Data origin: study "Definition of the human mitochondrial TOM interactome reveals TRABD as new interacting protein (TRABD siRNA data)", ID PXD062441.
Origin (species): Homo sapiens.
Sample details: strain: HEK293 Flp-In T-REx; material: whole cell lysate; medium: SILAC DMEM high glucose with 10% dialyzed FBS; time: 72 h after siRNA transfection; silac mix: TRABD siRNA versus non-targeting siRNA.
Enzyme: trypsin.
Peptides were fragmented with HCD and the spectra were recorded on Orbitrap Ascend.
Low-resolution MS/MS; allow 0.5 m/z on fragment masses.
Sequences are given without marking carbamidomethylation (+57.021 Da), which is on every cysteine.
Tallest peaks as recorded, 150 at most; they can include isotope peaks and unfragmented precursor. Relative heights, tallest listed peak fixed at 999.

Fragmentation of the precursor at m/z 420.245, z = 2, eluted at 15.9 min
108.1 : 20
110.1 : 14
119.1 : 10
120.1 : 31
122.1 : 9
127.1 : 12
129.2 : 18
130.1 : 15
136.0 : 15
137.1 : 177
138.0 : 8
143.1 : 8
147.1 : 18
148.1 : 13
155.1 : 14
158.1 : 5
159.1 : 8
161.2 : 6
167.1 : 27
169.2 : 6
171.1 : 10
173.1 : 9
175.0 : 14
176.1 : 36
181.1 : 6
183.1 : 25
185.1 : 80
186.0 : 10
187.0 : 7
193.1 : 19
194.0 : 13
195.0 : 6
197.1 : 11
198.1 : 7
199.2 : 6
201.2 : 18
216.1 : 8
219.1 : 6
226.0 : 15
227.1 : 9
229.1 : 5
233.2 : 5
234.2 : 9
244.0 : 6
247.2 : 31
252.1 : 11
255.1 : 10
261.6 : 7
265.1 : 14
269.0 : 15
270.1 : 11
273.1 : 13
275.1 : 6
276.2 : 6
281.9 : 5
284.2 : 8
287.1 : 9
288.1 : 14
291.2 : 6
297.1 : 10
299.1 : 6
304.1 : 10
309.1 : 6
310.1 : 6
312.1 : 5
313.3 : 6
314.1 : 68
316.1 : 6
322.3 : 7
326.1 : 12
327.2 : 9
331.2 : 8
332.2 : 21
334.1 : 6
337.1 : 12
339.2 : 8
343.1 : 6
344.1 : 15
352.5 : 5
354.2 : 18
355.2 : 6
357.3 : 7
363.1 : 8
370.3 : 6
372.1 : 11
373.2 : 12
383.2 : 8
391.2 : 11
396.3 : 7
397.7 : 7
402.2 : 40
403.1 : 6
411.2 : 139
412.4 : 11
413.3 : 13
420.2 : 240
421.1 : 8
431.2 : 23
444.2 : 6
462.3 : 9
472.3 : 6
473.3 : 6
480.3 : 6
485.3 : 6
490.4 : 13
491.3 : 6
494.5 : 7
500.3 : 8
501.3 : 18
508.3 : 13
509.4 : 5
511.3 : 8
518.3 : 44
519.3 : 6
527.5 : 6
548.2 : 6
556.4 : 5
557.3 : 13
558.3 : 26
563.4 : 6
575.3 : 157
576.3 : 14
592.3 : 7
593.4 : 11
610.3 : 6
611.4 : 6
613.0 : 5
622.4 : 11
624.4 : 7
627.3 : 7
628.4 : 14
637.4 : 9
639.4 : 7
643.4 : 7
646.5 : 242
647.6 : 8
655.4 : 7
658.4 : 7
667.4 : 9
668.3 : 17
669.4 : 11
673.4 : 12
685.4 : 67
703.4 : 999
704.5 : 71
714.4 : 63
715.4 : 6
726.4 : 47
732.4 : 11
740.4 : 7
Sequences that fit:
1) K[Label:13C(6)15N(2)]GAGSVFR[Label:13C(6)15N(4)], 99%
PTMs: a heavy SILAC label on K1 and a heavy SILAC label on R8
Formula: C24[13C]12H60N6[15N]6O10
Calculated mass: 838.4780 Da
Matched intensity: 54%
Backbone bonds with an ion: 7 of 7
Protein match: Large ribosomal subunit protein uL2 (RPL8, P62917)
Protein positions: 10-17
Protein's organism: Homo sapiens
Marked peaks: 185.1 is y1; 332.2 is y2; 431.2 is y3; 518.3 is y4; 575.3 is y5; 646.5 is y6; 703.4 is y7; 167.1 is y1-H2O; 314.1 is y2-H2O; 558.3 is y5-NH3; 685.4 is y7-H2O; 176.1 is b2-H2O; 247.2 is b3-H2O; 411.2 is precursor-H2O^2+; 120.1 is immonium F; 519.3 is y4 isotope; 576.3 is y5 isotope; 647.6 is y6 isotope; 704.5 is y7 isotope